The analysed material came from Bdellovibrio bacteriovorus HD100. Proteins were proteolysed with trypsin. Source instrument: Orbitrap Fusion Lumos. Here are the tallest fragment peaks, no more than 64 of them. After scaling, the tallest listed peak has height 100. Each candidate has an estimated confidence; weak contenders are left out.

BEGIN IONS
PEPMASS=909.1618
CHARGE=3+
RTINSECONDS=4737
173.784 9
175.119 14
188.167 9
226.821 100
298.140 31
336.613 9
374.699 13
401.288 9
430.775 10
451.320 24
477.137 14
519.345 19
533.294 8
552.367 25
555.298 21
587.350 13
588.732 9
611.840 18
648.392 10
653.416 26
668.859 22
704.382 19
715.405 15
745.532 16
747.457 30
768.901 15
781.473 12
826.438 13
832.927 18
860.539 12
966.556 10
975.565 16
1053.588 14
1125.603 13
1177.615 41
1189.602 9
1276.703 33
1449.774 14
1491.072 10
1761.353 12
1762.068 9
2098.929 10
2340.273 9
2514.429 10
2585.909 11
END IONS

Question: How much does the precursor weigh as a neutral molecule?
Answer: 2724.464 Da; that is (m/z − 1.00728) times 3.

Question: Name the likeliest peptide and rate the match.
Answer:
1) (tmtpro)-LTIDLDSDVPAEVSGQQTTK(tmtpro) (confidence 99%)

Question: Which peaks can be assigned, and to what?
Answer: 451.320 [y1+], 552.367 [y2+], 653.416 [y3+], 781.473 [y4+], 966.556 [y6+], 1053.588 [y7+], 1449.774 [y11+], 519.345 [b2+], 747.457 [b4+], 860.539 [b5+], 975.565 [b6+], 1177.615 [b8+], 1276.703 [b9+], 298.140 [int(PAE)]
Apparently also in the isolation window: (tmtpro)-RGDDFITLNAEQAM(ox)QGAADILR/3 at m/z 909.13, with 175.119 [y1+], 401.288 [y3+], 587.350 [y5+], 715.405 [y7+], 1189.602 [y11+]